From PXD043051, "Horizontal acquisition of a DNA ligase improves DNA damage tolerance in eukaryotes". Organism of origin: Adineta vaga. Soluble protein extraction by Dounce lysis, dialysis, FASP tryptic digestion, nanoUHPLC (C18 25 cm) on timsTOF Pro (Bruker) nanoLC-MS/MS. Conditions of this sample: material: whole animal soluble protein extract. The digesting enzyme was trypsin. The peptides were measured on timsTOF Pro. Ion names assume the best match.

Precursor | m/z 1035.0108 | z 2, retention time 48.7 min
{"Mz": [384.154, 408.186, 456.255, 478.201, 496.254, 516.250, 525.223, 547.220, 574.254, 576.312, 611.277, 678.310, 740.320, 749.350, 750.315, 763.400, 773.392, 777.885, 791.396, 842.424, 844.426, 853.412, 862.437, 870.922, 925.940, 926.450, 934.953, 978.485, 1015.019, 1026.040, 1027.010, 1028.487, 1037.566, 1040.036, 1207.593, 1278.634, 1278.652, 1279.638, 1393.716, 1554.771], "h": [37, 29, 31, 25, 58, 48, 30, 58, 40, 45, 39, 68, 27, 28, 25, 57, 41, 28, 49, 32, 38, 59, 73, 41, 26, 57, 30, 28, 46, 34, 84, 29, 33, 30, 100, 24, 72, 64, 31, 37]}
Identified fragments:
mz,ion
408.19,y3-17
496.25,y4
611.28,y5
678.31,b6
740.32,y6
763.40,a7
773.39,b7-18
777.89,y13^2+
791.40,b7
842.42,y14^2+
844.43,b8-18
853.41,y7
862.44,b8
870.92,y15^2+
925.94,y16-18^2+
926.45,y16-17^2+
934.95,y16^2+
978.49,y17^2+
1207.59,y10
1278.63,y11
1554.77,y13
Match: LSQGEYIAPEKIEDAYSR
Certainty: 0.99
Molecular formula: C91H141N23O32
Precursor neutral mass: 2068.007 Da